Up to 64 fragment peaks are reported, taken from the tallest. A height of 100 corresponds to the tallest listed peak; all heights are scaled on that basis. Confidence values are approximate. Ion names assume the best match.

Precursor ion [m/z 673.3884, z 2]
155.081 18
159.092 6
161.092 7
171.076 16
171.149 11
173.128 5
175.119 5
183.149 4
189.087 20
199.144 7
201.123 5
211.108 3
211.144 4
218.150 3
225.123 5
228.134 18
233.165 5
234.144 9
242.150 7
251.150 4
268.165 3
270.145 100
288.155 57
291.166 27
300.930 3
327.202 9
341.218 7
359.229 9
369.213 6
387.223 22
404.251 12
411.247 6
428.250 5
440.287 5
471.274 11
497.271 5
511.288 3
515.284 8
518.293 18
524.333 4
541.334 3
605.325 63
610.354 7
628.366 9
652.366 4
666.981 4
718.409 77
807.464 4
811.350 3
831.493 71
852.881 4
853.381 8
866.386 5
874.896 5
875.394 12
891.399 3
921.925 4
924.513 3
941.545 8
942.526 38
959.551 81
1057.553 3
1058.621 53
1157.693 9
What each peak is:
161.092 a2
171.076 b2-18
171.149 internal VV-28
173.128 internal TV-28
189.087 b2
199.144 internal VV
201.123 internal TV
228.134 internal VQ
234.144 y2
242.150 internal QL
270.145 b3-18
288.155 b3
291.166 y3
327.202 internal VVQ
341.218 internal VQL
359.229 a4
369.213 b4-18
387.223 b4
404.251 y4
428.250 internal TVVQ
440.287 internal VVQL
471.274 y9-18^2
497.271 b5-18
515.284 b5
518.293 y5
605.325 y6
610.354 b6-18
628.366 b6
718.409 y7
831.493 y8
924.513 b9-18
941.545 y9-18
942.526 b9
959.551 y9
1058.621 y10
1157.693 y11
First choice: STVVQLLSNIGSK
Probability: 99%
PTMs: none
Molecular formula: C58H104N16O20
Monoisotopic mass: 1344.7613 Da
Matched intensity: 86%
Measured neutral mass: 1344.762 Da

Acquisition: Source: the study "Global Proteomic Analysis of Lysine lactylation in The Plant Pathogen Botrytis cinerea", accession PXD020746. Proteome-wide survey of lysine lactylation in the necrotrophic plant pathogen Botrytis cinerea. Mycelial proteins from a pooled set of cultures were digested, lactylated peptides were enriched with a pan anti-lactyllysine antibody and identified by LC-MS/MS; there is no comparison between conditions. Sample details: organism: Botrytis cinerea; strain: B05.10; material: mycelium; genotype: wild type; medium: YEPD; extract: anti-lactyllysine enriched tryptic peptides. Proteolytic enzyme: trypsin. MS/MS on Q Exactive HF, fragmentation by HCD.